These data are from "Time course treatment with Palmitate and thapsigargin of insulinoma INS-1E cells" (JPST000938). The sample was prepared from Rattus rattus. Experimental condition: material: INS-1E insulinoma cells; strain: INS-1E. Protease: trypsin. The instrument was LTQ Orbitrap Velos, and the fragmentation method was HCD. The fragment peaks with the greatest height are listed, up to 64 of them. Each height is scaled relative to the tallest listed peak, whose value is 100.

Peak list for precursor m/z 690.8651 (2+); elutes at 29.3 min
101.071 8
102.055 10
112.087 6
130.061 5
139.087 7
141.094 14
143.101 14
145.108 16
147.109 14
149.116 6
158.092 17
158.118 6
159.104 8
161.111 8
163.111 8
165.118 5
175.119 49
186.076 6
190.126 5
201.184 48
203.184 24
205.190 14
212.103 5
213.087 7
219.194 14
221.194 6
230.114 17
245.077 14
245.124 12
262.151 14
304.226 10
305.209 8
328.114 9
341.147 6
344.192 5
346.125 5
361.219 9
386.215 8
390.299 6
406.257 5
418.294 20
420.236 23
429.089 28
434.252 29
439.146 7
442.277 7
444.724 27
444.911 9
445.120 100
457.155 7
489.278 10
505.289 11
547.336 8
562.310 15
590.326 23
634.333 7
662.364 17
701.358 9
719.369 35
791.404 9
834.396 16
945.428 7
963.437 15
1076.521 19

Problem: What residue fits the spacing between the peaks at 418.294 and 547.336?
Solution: The match is glutamate (E): gap 129.042, residue mass 129.043.

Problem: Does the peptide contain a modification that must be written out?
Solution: Yes. Modification entry: an iTRAQ 8-plex tag on the N-terminus.

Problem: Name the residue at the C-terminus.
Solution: Residue: arginine (R).

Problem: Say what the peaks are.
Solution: 175.119: y1 +R | 262.151: y2 +S | 361.219: y3 +V | 489.278: y4 +Q | 590.326: y5 +T | 719.369: y6 +E | 834.396: y7 +D | 963.437: y8 +E | 418.294: b1 +(itraq8)-I | 547.336: b2 +E | 662.364: b3 +D | 791.404: b4 +E | 158.092: y1-17 | 245.124: y2-17 | 344.192: y3-17 | 701.358: y6-18 | 945.428: y8-18 | 390.299: a1 | 328.114: internal-DET-18 | 346.125: internal-DET | 101.071: immonium Q | 102.055: immonium E | 112.087: immonium R-17 | 305.209: cleaved tag

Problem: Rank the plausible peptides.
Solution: {"(itraq8)-IEDETQVSR": 0.99}

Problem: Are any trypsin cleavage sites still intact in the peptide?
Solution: There are none.

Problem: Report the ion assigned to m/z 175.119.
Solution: The signal at m/z 175.119 is annotated y1: the last residue (R), charge 1+.

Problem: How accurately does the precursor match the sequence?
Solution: Compared with the calculated m/z (690.8672), the error amounts to -3.1 ppm.